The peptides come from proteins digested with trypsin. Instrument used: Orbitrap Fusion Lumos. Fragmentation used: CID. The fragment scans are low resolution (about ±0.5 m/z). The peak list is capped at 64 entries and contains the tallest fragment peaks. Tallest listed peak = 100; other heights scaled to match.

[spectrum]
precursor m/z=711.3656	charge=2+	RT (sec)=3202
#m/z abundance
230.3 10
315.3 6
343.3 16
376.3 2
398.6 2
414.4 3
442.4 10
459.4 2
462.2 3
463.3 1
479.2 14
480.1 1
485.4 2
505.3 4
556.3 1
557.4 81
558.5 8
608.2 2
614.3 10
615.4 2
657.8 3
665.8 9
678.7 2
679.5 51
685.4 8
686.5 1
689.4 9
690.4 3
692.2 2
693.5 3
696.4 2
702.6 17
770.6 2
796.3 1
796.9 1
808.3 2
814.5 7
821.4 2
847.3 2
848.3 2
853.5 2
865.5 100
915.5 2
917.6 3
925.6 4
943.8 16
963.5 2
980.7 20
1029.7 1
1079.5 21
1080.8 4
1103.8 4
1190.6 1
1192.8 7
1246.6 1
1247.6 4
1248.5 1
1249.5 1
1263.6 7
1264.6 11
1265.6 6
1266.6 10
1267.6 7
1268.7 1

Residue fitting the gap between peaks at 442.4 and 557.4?
A gap of 115.0 fits aspartate (D), residue mass 115.0.

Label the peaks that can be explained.
  865.5 y8
  557.4 b3
  1079.5 y10
  702.6 precursor-H2O^2+
  343.3 b1
  943.8 b7
  479.2 y4
  442.4 b2
  614.3 b4
  685.4 a5
  558.5 b3 isotope
  814.5 b6
  315.3 a1
  1103.8 b8
  925.6 b7-H2O
  1247.6 b10
  462.2 y4-NH3
  414.4 a2
  608.2 y5
  848.3 y8-NH3
  615.4 b4 isotope
  480.1 y4 isotope
  463.3 y4-NH3 isotope
  1248.5 b10 isotope

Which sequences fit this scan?
(+229.16)-LVDGVTEC(+57.02)SGR (secure, 99%)

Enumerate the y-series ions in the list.
y4, y5, y8 and y10.

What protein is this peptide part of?
Scavenger receptor cysteine-rich type 1 protein M130 (CD163, Q86VB7), residues 268 to 278.